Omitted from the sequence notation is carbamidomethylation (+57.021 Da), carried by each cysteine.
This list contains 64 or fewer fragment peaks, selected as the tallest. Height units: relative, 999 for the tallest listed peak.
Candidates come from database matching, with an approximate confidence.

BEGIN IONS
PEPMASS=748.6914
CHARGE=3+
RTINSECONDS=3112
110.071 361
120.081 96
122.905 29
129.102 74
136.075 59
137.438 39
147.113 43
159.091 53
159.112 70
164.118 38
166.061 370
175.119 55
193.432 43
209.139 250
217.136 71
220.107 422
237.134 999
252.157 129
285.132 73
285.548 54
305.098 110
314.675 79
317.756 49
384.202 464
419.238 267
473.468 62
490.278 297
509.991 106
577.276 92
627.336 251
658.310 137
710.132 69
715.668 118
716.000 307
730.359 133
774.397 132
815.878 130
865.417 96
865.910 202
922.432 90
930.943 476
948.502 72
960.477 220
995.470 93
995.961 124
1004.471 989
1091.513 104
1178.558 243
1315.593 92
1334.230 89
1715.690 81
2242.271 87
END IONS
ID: VHFMVSLDHSMWFHAPFR
Confidence: confident
Runners-up: none in contention
Molecular formula: C106H146N28O23S2
Error: -1.5 ppm
Matched intensity: 69%
Bonds covered: 14 of 17
Protein match: Acyl-coenzyme A thioesterase 8 (ACOT8, O14734)
Protein positions: 249-266
Organism: Homo sapiens
Order taken from the database: S6-D8, P16-F17
Assignments:
immonium H: 110.071
immonium F: 120.081
immonium W: 159.091
y1: 175.119
a2: 209.139
b2: 237.134
internal HF: 285.132
b3: 384.202
y3: 419.238
y4: 490.278
b10²⁺: 577.276
y5: 627.336
y10²⁺: 658.310
y17³⁺: 715.668
y6: 774.397
y13²⁺: 815.878
y14²⁺: 865.417
y15-NH3²⁺: 922.432
y15²⁺: 930.943
y7: 960.477
y16-H2O²⁺: 995.470
y16-NH3²⁺: 995.961
y16²⁺: 1004.471
y8: 1091.513
y9: 1178.558
y10: 1315.593

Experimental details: Species of origin: Homo sapiens. The proteins were cleaved with trypsin. Method used for fragmentation: HCD.